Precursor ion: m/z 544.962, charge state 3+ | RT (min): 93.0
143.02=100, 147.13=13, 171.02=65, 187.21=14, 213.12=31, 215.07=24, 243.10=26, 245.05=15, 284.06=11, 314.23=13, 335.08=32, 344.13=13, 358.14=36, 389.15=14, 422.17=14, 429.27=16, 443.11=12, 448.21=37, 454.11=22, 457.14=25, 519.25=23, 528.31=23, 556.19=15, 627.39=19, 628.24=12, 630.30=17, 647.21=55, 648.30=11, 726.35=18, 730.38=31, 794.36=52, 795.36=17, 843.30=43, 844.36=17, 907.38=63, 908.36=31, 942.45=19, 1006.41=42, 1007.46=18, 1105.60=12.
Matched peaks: 147.13 [y1 +K]; 335.08 [y3 +GM]; 448.21 [y4 +L]; 519.25 [y5 +A]; 647.21 [y6 +Q]; 794.36 [y7 +M(ox)]; 907.38 [y8 +L]; 454.11 [y8^2]; 1006.41 [y9 +V]; 1105.60 [y10 +V]; 171.02 [b2 +AV]; 284.06 [b3 +L]; 528.31 [b5 +ED]; 627.39 [b6 +V]; 314.23 [b6^2]; 726.35 [b7 +V]; 630.30 [y6-NH3]; 143.02 [a2]; 648.30 [y6+i]; 795.36 [y7+i]; 908.36 [y8+i]; 1007.46 [y9+i]
Leading candidate: AVLEDVVLM(ox)QALGMK, probability 0.99
Mods: oxidation on M9; Monoisotopic mass: 1631.8627 Da; Explained intensity: 65%; Bond coverage: 11 of 14; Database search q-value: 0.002; Source protein: Acetylglutamate kinase (argB, D6GTX9); Species: Filifactor alocis; Measured neutral mass: 1631.864 Da

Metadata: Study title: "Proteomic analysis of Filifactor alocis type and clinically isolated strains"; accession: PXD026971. The analysed material came from Filifactor alocis. Enzymatic digestion was performed using trypsin. The fragmentation method was HCD, and the measurements were made on Orbitrap Fusion. MS2 resolution: low (0.5 m/z tolerance).